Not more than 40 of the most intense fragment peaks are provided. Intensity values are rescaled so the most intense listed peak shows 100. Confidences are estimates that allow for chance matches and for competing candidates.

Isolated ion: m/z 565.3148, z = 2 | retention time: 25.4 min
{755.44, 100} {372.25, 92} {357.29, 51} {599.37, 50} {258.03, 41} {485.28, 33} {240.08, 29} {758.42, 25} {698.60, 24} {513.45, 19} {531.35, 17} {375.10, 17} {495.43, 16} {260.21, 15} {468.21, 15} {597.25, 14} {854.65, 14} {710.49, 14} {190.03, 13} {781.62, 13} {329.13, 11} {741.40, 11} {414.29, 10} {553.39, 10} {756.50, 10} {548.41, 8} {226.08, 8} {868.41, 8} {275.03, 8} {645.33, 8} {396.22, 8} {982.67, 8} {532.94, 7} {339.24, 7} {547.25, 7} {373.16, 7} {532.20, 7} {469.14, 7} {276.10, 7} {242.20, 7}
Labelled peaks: b3 (276.10) | b4-H2O (357.29) | y3 (372.25) | y3 iso1 (373.16) | b4 (375.10) | b5-H2O (414.29) | y4-NH3 (468.21) | y4 (485.28) | b6 (531.35) | b6 iso1 (532.20) | y5 (599.37) | b7 (645.33) | y6 (698.60) | b8-NH3 (741.40) | y7 (755.44) | y7 iso1 (756.50) | b8 (758.42) | y8 (854.65)
Candidate sequences:
1) SSTVGVNLPQK	99%
Molecular formula: C48H84N14O17 | Calculated monoisotopic mass: 1128.6139 Da | Intensity explained: 64% | Bonds covered: 6 of 10 | Measured neutral mass: 1128.615 Da | Cleavage: one end was not made by the enzyme

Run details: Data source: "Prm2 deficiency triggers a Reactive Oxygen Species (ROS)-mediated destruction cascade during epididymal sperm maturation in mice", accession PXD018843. The sample comes from Mus musculus. Protease for the digest: trypsin. Spectra were recorded on LTQ Orbitrap Elite using CID fragmentation. Fragment m/z values are accurate only to about 0.5.